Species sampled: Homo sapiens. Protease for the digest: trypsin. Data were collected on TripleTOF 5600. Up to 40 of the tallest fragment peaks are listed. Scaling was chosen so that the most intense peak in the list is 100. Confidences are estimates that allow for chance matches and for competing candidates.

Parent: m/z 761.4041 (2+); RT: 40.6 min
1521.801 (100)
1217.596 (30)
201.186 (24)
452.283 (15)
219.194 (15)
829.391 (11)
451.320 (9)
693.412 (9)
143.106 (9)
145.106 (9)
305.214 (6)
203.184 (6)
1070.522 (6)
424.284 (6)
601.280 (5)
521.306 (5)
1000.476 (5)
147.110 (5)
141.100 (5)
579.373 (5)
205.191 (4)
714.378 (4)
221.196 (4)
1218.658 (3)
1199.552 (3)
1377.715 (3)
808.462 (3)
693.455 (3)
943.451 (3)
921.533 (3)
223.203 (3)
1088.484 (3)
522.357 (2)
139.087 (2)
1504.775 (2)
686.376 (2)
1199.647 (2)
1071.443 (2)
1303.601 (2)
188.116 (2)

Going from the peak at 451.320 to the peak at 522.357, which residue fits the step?
Subtraction gives 71.037, which matches the residue mass of alanine (A) (71.037).

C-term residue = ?
That is lysine (K).

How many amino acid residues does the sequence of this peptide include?
Its length is 8 residues.

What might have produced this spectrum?
[iTRAQ8plex]-FC[Methylthio]LDNGAK[iTRAQ8plex] [high, 99%]

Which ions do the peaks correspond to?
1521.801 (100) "p"
1217.596 (30) "?"
201.186 (24) "?"
452.283 (15) "b1"
219.194 (15) "?"
829.391 (11) "b4"
451.320 (9) "y1"
693.412 (9) "?"
143.106 (9) "?"
145.106 (9) "?"
305.214 (6) "whole tag"
203.184 (6) "?"
1070.522 (6) "y7"
424.284 (6) "a1"
601.280 (5) "b2"
521.306 (5) "?"
1000.476 (5) "?"
147.110 (5) "?"
141.100 (5) "?"
579.373 (5) "y3"
205.191 (4) "?"
714.378 (4) "?"
221.196 (4) "?"
1218.658 (3) "?"
1199.552 (3) "?"
1377.715 (3) "?"
808.462 (3) "?"
693.455 (3) "?"
943.451 (3) "?"
921.533 (3) "y6"
223.203 (3) "?"
1088.484 (3) "?"
522.357 (2) "y2"
139.087 (2) "?"
1504.775 (2) "?"
686.376 (2) "a3"
1199.647 (2) "?"
1071.443 (2) "?"
1303.601 (2) "?"
188.116 (2) "?"

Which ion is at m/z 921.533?
The m/z 921.533 peak is y6, meaning the last 6 residues (LDNGAK), charge 1+.

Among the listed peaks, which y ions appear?
y1, y2, y3, y6 and y7.

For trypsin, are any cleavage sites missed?
None.